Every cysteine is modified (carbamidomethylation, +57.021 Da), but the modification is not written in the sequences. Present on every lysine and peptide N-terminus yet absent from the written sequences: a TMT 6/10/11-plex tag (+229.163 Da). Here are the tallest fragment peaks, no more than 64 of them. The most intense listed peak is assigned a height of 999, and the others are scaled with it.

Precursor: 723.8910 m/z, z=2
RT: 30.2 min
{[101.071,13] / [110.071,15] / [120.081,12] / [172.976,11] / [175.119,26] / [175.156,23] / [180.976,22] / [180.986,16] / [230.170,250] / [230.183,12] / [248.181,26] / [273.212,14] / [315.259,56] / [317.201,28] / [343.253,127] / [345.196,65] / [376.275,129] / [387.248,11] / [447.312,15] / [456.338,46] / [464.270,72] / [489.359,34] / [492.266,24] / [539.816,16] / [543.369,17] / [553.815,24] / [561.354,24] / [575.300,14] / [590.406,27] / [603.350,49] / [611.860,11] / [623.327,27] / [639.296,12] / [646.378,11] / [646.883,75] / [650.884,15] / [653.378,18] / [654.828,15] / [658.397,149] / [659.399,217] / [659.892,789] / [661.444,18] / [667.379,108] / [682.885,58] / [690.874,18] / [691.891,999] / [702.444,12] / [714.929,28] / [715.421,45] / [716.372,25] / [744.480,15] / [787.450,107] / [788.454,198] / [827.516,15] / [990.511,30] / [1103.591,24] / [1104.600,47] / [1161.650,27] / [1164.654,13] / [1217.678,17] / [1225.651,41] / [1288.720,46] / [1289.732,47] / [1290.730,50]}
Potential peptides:
1. DFM[Oxidation]M[Oxidation]ATLK | 0.90
Modifications: oxidation on M3 and oxidation on M4; Backbone bonds with an ion: 7 of 7; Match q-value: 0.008; Taxon: Oceanidesulfovibrio marinus; Order not fixed by the main ion series: none
Assigned peaks: precursor-CH4SO++ at 691.89, cleaved tag at 230.17, y1 at 376.28, a2 at 464.27, b1 at 345.20, y2 at 489.36, a1 at 317.20, y3 at 590.41, b2 at 492.27, y4 at 661.44, y5-CH4SO at 744.48, b3-CH4SO at 575.30, immonium F at 120.08, b3 at 639.30

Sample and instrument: The sample originates from Oceanidesulfovibrio marinus. The sample: run type: fraction series; strain: CS1; material: cells. Protease used: trypsin. These are HCD spectra acquired on Q Exactive Plus.